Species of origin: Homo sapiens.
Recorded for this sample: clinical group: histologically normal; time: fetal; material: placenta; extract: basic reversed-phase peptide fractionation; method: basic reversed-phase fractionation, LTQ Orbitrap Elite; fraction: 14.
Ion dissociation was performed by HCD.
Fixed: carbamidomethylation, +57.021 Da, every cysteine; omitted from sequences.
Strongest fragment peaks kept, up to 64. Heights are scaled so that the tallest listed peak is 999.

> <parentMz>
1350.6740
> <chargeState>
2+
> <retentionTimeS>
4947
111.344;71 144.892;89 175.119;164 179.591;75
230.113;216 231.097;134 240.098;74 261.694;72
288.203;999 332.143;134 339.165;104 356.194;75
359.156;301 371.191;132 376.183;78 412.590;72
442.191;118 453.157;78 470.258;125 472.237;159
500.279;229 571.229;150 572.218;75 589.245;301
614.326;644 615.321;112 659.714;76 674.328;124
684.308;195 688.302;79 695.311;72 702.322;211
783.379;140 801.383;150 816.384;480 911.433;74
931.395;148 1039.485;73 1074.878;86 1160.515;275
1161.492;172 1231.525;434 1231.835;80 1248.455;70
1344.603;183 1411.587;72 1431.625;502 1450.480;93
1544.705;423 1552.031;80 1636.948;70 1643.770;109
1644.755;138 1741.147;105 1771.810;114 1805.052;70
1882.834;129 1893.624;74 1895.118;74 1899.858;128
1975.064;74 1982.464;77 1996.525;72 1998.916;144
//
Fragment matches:
y1 +R	175.119
y2 +L	288.203
y4 +PD	500.279
y5 +N	614.326
y7 +SD	816.384
y8 +D	931.395
y10 +TQ	1160.515
b2 +TE	231.097
b3 +T	332.143
b5 +QE	589.245
b6 +L	702.322
b7 +V	801.383
b4-18	442.191
b5-18	571.229
b5-17	572.218
b6-18	684.308
b7-18	783.379
b8-18	911.433
int TQ	230.113
int VQQ	356.194
int ETQ	359.156
int QEL	371.191
int QELV	470.258
int TQEL	472.237
ID: TETQELVQQVLSLATQDSDNPDLR
Confidence: near certain
Modifications: none | Monoisotopic mass: 2699.3250 Da | Matched intensity: 54% | Species: Homo sapiens | Residues the ladder does not order: T1-E2, Q4-E5, Q8-A14, T15-Q16, S18-D19, P21-D22